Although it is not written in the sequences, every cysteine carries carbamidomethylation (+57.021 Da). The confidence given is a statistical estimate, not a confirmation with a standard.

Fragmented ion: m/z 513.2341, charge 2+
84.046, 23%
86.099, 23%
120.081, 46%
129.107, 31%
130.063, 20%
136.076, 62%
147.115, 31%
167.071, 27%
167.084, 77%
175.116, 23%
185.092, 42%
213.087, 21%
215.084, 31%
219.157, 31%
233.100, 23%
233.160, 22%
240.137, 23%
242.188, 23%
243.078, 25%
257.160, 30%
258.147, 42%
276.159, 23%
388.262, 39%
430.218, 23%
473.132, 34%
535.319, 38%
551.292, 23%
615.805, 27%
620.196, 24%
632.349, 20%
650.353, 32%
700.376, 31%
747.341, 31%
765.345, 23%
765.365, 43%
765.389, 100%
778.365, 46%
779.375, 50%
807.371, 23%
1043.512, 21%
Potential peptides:
1. EMDDFLQK 99%
PTMs: none | Calculated monoisotopic mass: 1024.4535 Da | Precursor mass error: +0.1 ppm | Neutral mass: 1024.454 Da | Residues the ladder does not order: E1-M2, L6-Q7
Fragment annotation: y6 (765.389) | Imm-F (120.081) | y2-NH3 (258.147) | y3 (388.262) | y4 (535.319) | b4-H2O (473.132) | y5 (650.353) | y1 (147.115) | b2-H2O (243.078) | b5-H2O (620.196) | Imm-E-H2O (84.046) | Imm-L/I (86.099) | a2 (233.100) | y5-H2O (632.349)

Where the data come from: Sampled organism(s): Homo sapiens. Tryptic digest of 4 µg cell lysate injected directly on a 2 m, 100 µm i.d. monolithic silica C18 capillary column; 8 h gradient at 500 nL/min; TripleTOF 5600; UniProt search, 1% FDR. Protein digestion was performed with trypsin. Recorded on TripleTOF 5600.